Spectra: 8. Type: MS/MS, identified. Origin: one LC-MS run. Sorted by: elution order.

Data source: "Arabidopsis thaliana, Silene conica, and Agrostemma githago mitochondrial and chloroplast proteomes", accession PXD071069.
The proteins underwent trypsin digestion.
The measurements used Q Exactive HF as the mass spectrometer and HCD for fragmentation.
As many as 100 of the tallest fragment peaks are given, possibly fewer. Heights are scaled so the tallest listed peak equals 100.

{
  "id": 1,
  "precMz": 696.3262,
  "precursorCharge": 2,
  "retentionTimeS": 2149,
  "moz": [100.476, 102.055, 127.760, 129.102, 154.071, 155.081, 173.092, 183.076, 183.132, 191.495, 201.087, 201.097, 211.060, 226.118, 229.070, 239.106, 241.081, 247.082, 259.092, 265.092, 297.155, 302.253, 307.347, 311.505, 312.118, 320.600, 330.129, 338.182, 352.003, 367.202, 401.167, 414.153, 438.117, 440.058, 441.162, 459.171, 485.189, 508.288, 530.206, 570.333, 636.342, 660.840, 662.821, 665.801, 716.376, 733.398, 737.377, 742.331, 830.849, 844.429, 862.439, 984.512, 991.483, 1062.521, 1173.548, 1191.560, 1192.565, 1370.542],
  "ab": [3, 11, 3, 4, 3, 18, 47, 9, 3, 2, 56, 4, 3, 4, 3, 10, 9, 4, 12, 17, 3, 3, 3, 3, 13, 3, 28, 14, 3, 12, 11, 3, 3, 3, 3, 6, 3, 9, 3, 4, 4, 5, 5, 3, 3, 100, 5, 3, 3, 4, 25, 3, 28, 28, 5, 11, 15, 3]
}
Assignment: AEEAEEPQAVRY (prob. 99%)
Ion assignments:
y6 733.398
b2 201.087
a2 173.092
b3 330.129
y9 1062.521
y8 991.483
y7 862.439
b11-H2O 1192.565
y2 338.182
b3-H2O 312.118
y6^2 367.202
EE internal 259.092
imm E 102.055
y10 1191.560
b4 401.167
y4 508.288
b2-H2O 183.076
EE-H2O internal 241.081
EEAE internal 459.171
y10-H2O 1173.548
PQ internal 226.118
y7-H2O 844.429
y5 636.342
PQA internal 297.155
y6-NH3 716.376
b5 530.206

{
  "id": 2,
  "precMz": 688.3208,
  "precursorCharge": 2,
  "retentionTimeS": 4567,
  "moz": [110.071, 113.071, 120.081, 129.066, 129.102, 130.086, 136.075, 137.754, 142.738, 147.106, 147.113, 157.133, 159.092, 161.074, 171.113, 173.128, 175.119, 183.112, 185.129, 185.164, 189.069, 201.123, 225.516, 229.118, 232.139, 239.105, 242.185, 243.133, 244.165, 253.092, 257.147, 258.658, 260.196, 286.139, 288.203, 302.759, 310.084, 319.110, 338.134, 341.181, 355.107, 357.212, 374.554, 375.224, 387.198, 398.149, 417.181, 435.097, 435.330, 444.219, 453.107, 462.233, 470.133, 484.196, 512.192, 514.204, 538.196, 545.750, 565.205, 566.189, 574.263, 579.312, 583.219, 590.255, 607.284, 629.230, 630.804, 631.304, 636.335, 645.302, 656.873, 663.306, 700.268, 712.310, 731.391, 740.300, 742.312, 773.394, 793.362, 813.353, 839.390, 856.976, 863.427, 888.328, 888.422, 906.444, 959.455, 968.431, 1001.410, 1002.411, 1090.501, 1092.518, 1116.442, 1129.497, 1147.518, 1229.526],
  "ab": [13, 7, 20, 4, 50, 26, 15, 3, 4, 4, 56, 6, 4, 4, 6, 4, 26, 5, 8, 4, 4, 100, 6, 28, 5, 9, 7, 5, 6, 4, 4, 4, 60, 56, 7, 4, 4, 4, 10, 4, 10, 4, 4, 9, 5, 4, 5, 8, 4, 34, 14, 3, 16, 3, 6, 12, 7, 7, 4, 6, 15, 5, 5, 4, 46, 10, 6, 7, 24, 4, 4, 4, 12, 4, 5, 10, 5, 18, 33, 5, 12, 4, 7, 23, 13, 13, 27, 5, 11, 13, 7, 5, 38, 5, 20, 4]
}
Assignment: DLGMADHGGFDLK (prob. 99%)
Ion assignments:
a2 201.123
y2 260.196
y1 147.113
b3 286.139
y1-H2O 129.102
b11 1116.442
b2 229.118
y9 959.455
y1-NH3 130.086
y6 636.335
y11 1147.518
imm F 120.081
y7 773.394
y11^2 574.263
imm H 110.071
y8 888.422
b10 13C 1002.411
b10 1001.410
b7 740.300
y3 375.224
y12^2 13C 631.304
y2-H2O 242.185
y10 1090.501
y10^2 545.750
LG internal 171.113
y12^2 630.804
b4 417.181
y5 579.312
y11-H2O 1129.497
y7^2 387.198
GM-CO internal 161.074
b12 1229.526
DH internal 253.092
a7 712.310
y3-H2O 357.212
GM internal 189.069

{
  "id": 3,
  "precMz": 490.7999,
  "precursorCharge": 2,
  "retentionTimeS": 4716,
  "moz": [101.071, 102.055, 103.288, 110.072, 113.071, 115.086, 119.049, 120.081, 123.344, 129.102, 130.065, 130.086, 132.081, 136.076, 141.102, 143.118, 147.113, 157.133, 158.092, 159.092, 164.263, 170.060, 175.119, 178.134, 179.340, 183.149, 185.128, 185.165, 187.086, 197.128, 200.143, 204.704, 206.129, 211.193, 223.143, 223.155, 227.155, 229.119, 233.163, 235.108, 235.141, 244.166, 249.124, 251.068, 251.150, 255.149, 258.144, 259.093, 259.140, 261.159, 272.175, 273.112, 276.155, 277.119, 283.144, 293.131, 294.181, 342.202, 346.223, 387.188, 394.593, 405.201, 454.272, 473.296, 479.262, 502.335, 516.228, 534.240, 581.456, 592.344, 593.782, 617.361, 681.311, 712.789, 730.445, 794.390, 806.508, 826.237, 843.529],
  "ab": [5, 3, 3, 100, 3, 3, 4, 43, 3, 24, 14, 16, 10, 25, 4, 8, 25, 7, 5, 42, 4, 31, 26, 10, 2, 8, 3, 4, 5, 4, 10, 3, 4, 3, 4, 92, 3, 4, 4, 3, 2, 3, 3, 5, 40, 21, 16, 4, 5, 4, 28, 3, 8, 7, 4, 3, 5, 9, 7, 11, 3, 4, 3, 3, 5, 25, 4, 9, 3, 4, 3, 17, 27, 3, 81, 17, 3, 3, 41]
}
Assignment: HILDLITR (prob. 99%)
Ion assignments:
imm H 110.072
a2 223.155
y6 730.445
y7 843.529
b2 251.150
y1 175.119
y4 502.335
y5 617.361
ILD internal 342.202
b3-H2O 346.223
y2-NH3 259.140
b4 479.262
y1-NH3 158.092
b5 592.344
LD internal 229.119
Probably mixed in: WLFEEEK, charge 2, m/z 490.74; its peaks: y1 147.113, y2 276.155, y3 405.201, y4 534.240, y5 681.311, y6 794.390

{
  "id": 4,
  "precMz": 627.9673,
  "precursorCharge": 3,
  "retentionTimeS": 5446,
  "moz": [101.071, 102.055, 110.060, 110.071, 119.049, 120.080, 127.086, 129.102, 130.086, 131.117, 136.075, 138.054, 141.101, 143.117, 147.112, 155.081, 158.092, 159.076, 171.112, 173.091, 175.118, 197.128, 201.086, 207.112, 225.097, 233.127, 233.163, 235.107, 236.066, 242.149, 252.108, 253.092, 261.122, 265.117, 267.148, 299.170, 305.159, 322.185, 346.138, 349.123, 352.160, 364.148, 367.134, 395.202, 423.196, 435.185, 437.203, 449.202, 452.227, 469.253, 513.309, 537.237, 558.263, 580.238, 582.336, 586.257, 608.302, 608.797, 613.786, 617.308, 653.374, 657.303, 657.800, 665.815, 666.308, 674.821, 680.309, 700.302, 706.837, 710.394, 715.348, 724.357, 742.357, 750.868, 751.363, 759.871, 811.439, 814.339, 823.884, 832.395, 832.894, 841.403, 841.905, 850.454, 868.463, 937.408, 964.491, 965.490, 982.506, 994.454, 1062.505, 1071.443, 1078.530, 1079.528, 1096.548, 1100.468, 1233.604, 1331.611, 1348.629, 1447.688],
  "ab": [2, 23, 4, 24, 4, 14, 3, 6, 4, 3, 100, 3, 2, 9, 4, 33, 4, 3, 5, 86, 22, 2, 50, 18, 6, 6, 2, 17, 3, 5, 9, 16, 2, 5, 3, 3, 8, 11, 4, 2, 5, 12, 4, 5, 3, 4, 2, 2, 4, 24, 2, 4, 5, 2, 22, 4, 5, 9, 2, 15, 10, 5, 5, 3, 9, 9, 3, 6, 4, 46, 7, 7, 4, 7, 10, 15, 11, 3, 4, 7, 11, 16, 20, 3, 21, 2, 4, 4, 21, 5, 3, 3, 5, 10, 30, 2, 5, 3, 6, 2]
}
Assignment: AEYAVDHNNGTGALFFR (prob. 99%)
Ion assignments:
imm Y 136.075
a2 173.091
b2 201.086
y6 710.394
y10 1096.548
y3 469.253
imm H 110.071
imm E 102.055
y4 582.336
y1 175.118
y9 982.506
y8 868.463
y15^2 13C 841.905
YA-CO internal 207.112
YA internal 235.107
DH internal 253.092
y15^2 841.403
y11^2 617.308
y14^2 759.871
imm F 120.080
b3 364.148
y15-NH3^2 832.894
y7 811.439
y2 322.185
y10-NH3 1079.528
y14-NH3^2 751.363
y5 653.374
AV-CO internal 143.117
HN internal 252.108
y12-NH3^2 666.308
y12^2 674.821
y11-NH3^2 608.797
y2-NH3 305.159
y13^2 724.357
y15-H2O^2 832.395
y13-H2O^2 715.348
y14-H2O^2 750.868
DH-CO internal 225.097
y12 1348.629
VDH internal 352.160
AV internal 171.112
y10-H2O 1078.530
y11 1233.604
y11-H2O^2 608.302
GAL internal 242.149
DHN internal 367.134
y9-H2O 13C 965.490
b4 435.185
b3-H2O 346.138
y9-H2O 964.491
y3-NH3 452.227
y1-NH3 158.092
b10 1071.443
y12-NH3 1331.611
AVDH internal 423.196
y8-H2O 850.454
y12-H2O^2 665.815
GT internal 159.076
y13 1447.688
YAVD internal 449.202

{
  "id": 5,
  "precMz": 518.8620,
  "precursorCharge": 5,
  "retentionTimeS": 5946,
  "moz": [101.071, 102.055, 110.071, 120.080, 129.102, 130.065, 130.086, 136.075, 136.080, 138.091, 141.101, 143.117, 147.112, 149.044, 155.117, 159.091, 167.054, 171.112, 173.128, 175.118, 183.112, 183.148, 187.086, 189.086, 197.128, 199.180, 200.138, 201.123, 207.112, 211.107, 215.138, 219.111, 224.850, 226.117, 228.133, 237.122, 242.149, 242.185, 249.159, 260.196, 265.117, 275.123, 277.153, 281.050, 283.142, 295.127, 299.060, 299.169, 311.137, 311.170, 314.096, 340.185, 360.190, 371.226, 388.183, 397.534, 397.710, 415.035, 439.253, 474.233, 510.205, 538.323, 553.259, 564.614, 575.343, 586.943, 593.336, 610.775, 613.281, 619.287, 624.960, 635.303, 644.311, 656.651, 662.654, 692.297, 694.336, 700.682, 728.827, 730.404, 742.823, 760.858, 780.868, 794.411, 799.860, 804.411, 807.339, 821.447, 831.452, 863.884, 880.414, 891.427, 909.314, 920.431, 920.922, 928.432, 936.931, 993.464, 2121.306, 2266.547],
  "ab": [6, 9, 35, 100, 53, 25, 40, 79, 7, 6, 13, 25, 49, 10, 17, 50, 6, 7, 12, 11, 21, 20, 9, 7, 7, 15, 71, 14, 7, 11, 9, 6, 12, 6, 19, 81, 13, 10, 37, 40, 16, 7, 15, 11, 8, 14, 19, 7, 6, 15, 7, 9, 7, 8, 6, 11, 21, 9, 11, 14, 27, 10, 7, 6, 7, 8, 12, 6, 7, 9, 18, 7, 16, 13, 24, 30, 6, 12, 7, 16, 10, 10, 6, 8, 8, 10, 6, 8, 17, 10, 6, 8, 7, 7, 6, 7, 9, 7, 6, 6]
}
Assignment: NLTYILNTHHHYDHTGGNLELK (prob. 90%)
Ion assignments:
imm Y 136.075
a2 200.138
y1-H2O 129.102
y1 147.112
y2 260.196
y1-NH3 130.086
imm H 110.071
y17^3 662.654
b2 228.133
y16^3 624.960
y8 831.452
y7 730.404
b3-H2O 311.170
b4-H2O 474.233
b2-NH3 211.107
y13^2 760.858
y2-H2O 242.185
imm E 102.055
y16^2 936.931
y15^3 586.943
y3-H2O 371.226
y16-NH3^2 928.432
y14^3 553.259
y17^2 993.464
b14^2 880.414

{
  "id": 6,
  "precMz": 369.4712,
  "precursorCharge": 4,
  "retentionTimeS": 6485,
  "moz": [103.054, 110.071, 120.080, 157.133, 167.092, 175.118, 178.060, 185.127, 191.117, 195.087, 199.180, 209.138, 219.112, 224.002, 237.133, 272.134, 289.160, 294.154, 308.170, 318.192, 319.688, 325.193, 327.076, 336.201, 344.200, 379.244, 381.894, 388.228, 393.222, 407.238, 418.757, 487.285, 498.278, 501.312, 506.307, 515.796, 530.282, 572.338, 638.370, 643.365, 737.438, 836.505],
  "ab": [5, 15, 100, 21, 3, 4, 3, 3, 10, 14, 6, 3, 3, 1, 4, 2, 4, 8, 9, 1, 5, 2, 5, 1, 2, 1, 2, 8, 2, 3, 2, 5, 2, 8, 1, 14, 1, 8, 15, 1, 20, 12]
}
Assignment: FAIIGHVVHLVNR (prob. 99%)
Ion assignments:
imm F 120.080
AI-CO internal 157.133
y6 737.438
y5 638.370
imm H 110.071
y9^2 515.796
GH internal 195.087
y7 836.505
a2 191.117
IGH internal 308.170
y4 501.312
GHV internal 294.154
y3 388.228
y10^2 572.338
y8^2 487.285
y5^2 319.688
HV internal 237.133
y2 289.160
y1 175.118
HV-CO internal 209.138
IGHV internal 407.238
b2 219.112
GH-CO internal 167.092
AI internal 185.127
GHVV internal 393.222
y8^3 325.193
y2-NH3 272.134
y9^3 344.200
y7^2 418.757
y10^3 381.894
HVV internal 336.201

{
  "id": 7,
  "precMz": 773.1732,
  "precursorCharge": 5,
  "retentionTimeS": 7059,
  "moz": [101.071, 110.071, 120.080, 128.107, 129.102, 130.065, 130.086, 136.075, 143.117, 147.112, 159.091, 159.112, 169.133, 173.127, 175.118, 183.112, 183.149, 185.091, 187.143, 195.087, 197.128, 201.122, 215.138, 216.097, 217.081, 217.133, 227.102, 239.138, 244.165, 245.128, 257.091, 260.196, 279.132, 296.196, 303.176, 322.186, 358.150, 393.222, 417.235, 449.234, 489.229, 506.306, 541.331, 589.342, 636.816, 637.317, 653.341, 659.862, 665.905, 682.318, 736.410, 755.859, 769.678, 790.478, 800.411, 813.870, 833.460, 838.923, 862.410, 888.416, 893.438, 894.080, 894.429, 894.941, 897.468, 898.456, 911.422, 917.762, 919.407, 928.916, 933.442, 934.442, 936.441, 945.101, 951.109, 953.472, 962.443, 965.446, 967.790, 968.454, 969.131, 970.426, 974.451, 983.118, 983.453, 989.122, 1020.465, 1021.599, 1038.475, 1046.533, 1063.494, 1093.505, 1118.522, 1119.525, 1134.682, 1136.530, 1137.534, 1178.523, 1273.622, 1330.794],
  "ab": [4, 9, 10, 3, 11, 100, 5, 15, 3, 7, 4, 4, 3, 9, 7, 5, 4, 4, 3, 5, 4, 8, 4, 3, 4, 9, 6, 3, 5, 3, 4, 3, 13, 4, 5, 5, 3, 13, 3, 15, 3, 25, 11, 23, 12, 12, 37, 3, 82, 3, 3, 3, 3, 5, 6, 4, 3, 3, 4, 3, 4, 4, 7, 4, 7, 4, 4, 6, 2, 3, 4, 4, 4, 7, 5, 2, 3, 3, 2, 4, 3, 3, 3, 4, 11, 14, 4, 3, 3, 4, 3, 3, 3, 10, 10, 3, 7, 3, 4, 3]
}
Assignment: VTLTM(ox)KEEDDGKFDETTTQGVVHTATNPFM(ox)LAFR (prob. 90%)
Ion assignments:
y5 653.341
y4 506.306
y5-CH4SO 589.342
y7^2 449.234
b27^3 989.122
y3 393.222
imm F 120.080
b30^3 1119.525
a2 173.127
imm H 110.071
b2 201.122
y7 897.468
y1 175.118
y6 800.411
b2-H2O 183.112
b26^3 951.109
y2 322.186
b3-H2O 296.196
b18-H2O^2 1020.465
imm Q 101.071
y7-CH4SO^2 417.235
y6-CH4SO 736.410
b9 1063.494
y15^2 838.923
y7-CH4SO 833.460
b10 1178.523
b17-NH3^2 970.426
b13^2 755.859
b12^2 682.318
b16-H2O^2 919.407
y17^2 953.472

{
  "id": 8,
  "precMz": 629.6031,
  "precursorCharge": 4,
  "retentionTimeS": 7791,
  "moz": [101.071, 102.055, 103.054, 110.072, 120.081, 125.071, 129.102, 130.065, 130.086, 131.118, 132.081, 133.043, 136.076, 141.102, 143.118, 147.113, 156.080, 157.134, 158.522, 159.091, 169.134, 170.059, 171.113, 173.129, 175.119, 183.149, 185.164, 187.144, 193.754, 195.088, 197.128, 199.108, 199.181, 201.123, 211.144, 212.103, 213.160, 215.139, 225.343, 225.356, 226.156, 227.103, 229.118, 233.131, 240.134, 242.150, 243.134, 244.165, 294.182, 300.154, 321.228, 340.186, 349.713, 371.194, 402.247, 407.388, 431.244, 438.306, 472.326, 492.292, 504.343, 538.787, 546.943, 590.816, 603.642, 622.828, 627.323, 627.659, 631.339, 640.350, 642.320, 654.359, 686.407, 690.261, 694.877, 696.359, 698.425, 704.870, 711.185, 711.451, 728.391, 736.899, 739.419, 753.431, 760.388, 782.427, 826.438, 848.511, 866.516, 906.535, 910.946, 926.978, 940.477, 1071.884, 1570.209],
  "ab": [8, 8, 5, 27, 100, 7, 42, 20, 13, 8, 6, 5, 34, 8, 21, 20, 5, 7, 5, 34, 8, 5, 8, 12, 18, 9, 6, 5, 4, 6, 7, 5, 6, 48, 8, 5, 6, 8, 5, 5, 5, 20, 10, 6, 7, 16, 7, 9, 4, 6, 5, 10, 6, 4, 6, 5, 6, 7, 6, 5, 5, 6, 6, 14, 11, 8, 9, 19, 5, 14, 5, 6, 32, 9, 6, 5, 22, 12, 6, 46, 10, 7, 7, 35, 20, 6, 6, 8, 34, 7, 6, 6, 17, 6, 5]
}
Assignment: KPIVWEILQEVM(ox)QGHPVLLNR (prob. 99%)
Ion assignments:
y6 711.451
b6 753.431
b7 866.516
imm W 159.091
imm H 110.072
y13-NH3^2 760.388
y1 175.119
y11^2 640.350
y10^2 590.816
y12^2 704.870
y7 848.511
imm E 102.055
b4-NH3^2 211.144
imm Q 101.071
b4 438.306
y3 402.247
b2 226.156
b3-H2O 321.228
y16^3 631.339
y12-NH3^2 696.359
LQE internal 371.194